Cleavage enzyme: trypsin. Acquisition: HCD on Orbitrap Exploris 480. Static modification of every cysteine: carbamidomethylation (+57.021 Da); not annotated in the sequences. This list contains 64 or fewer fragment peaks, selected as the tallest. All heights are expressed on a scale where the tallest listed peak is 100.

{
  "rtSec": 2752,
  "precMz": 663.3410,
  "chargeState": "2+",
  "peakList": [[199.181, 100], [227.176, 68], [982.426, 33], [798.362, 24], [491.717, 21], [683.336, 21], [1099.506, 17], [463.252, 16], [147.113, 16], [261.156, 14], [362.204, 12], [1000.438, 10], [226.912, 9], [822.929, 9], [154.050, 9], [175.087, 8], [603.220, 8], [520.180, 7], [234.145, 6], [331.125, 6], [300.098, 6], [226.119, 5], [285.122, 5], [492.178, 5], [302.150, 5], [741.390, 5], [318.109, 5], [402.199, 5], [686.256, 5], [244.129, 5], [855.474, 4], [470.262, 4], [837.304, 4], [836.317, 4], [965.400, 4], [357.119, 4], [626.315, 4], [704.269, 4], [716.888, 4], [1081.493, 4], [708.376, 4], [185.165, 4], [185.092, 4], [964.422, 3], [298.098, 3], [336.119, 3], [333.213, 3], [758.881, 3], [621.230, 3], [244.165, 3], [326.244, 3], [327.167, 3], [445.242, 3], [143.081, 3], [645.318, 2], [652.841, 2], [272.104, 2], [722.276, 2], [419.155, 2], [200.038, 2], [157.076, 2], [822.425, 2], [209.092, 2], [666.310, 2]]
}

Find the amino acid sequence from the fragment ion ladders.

In neutral form, the 2+ precursor at m/z 663.3410 has a mass of 1324.667 Da.

The y series is read from the C-terminus and starts from water plus a proton (19.018):
y1 147.113: +128.095 = K
y2 261.156: +114.043 = N
y3 362.204: +101.048 = T
y4 463.252: +101.048 = T
y5 626.315: +163.063 = Y
y6 683.336: +57.021 = G
y7 798.362: +115.026 = D
y 1000.438: +202.076 = possibly A + M, or D + S, or T + T (order not shown)
y 1099.506: +99.068 = V
From the end of the y ladder to the whole peptide (MH+): 226.17 = possibly L/I + L/I

b fragments, read from the N-terminus, starting with one proton (1.007):
b2 227.176: +226.169 = possibly L/I + L/I
b3 326.244: +99.068 = V

Combined: (226.169 Da)V(202.076 Da)DGYTTNK. These steps give only the mass of each gap.

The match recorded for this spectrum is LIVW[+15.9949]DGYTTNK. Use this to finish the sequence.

Gap 226.169 -> LI (226.168)
Gap 202.076 -> W[+15.9949] (202.074)
Its calculated mass is 1324.666 Da, and the precursor gives 1324.667.

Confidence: highly likely, 90%
Marked peaks: 147.113 = y1+ | 199.181 = a2+ | 227.176 = b2+ | 244.129 = y2-NH3+ | 261.156 = y2+ | 302.150 = internal VW[+15.9949] | 318.109 = internal W[+15.9949]D | 326.244 = b3+ | 336.119 = internal DGY | 362.204 = y3+ | 445.242 = y4-H2O+ | 463.252 = y4+ | 491.717 = y8-H2O++ | 626.315 = y5+ | 666.310 = y6-NH3+ | 683.336 = y6+ | 798.362 = y7+ | 982.426 = y8-H2O+ | 1000.438 = y8+ | 1081.493 = y9-H2O+ | 1099.506 = y9+